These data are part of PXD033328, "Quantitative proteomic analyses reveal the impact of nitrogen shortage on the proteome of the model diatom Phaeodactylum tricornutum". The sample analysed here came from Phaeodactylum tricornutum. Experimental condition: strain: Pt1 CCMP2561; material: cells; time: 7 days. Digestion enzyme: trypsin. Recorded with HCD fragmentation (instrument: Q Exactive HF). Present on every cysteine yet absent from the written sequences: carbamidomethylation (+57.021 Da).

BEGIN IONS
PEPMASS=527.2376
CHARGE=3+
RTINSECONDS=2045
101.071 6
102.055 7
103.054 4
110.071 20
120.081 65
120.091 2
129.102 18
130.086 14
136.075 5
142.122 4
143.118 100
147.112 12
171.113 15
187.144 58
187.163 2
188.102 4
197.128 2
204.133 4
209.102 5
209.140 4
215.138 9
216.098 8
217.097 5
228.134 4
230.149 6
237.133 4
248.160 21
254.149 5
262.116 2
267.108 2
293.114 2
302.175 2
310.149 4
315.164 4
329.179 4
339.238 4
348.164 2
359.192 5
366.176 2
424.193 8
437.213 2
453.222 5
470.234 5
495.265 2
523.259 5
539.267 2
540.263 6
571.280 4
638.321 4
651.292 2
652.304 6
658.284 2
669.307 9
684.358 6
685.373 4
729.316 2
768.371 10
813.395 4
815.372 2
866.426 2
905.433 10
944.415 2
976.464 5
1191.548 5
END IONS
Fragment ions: 147.112 = y1 +K; 204.133 = y2 +G; 470.234 = y4 +HE; 571.280 = y5 +T; 684.358 = y6 +L; 813.395 = y7 +E; 262.116 = b2 +FN; 129.102 = y1-H2O; 130.086 = y1-NH3; 315.164 = y3-H2O; 651.292 = y11-NH3^2; 102.055 = imm E; 110.071 = imm H; 120.081 = imm F
Proposed peptide: FNDENFELTHEGK [very high]
PTMs: none | Chemical formula: C69H98N18O25 | Calculated mass: 1578.6951 Da | Error: -2.6 ppm | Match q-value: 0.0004 | Protein: Peptidyl-prolyl cis-trans isomerase (PHATRDRAFT_34933, B7FX39) | Location: 83-95 | Organism: Phaeodactylum tricornutum | Neutral mass: 1578.691 Da
Apparently also in the isolation window: GITINTAHVEYETK, 3+, precursor 525.94. Ions: 171.113 = b2; 248.160 = y2; 540.263 = y4; 669.307 = y5; 768.371 = y6; 905.433 = y7; 976.464 = y8